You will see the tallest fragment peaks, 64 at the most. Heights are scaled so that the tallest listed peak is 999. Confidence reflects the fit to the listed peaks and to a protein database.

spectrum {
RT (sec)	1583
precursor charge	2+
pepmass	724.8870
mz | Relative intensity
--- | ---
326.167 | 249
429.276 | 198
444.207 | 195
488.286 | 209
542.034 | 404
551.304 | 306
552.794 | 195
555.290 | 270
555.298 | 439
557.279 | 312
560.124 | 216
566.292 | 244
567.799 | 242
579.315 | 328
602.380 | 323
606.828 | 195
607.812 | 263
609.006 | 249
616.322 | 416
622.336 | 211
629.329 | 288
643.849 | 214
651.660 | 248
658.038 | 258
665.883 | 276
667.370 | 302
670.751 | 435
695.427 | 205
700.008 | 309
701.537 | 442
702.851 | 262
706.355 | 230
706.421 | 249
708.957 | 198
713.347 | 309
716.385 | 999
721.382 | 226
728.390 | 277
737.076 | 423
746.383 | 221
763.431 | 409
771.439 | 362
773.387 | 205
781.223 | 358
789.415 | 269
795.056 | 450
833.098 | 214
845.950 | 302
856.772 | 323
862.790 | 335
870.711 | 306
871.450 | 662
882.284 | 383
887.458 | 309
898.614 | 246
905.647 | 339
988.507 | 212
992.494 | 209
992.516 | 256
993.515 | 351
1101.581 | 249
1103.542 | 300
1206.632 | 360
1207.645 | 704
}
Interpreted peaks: 706.421: y(6); 763.431: y(7) +G; 992.494: y(9) +DN; 1206.632: y(11) +TL; 871.450: b(8); 566.292: b(10)++ +PY; 326.167: b(3)-H2O; 557.279: b(10)-H2O++; 606.828: b(11)-H2O++; 716.385: p-NH3++
Sequences that fit:
- LETLDNGKPYVIS [99%]
Modifications: none; Precursor mass error: +2.5 ppm; Explained intensity: 19%; Cleavages seen: 6 of 12; Protein match: Aldehyde dehydrogenase, mitochondrial (Aldh2, P47738); Taxon: Mus musculus

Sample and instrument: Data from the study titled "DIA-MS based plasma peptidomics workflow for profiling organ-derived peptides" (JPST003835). The sample derives from Mus musculus. Take into account that no protease digestion was applied to these peptides. The instrument in this experiment was timsTOF HT.